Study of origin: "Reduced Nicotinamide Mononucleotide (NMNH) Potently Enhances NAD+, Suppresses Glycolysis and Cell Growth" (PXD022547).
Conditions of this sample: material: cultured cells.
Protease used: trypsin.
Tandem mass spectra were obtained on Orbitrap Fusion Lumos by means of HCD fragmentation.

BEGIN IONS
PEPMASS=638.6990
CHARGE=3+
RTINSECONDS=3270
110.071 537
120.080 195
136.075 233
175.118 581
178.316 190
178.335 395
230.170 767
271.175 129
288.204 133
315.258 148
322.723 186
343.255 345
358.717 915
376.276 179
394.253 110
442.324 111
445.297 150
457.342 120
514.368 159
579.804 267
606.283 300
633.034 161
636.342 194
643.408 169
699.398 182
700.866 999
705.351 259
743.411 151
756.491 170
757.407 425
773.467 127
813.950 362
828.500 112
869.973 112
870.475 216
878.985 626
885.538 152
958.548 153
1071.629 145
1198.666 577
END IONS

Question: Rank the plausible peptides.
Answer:
  SK[+229.1629]RDPSEEIEILLR (0.99)

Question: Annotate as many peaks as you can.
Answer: 175.12 (y1+); 230.17 (tag ion); 271.18 (y2-NH3+); 288.20 (y2+); 358.72 (b4++); 445.30 (b2+); 514.37 (y4+); 579.80 (b8++); 633.03 (parent-NH3+++); 636.34 (b9++); 643.41 (y5+); 699.40 (b4-NH3+); 700.87 (b10++); 756.49 (y6+); 757.41 (b11++); 813.95 (b12++); 870.48 (b13++); 885.54 (y7+); 1198.67 (y10+)

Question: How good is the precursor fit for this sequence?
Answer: The error is -1.7 ppm relative to the theoretical m/z of 638.7001.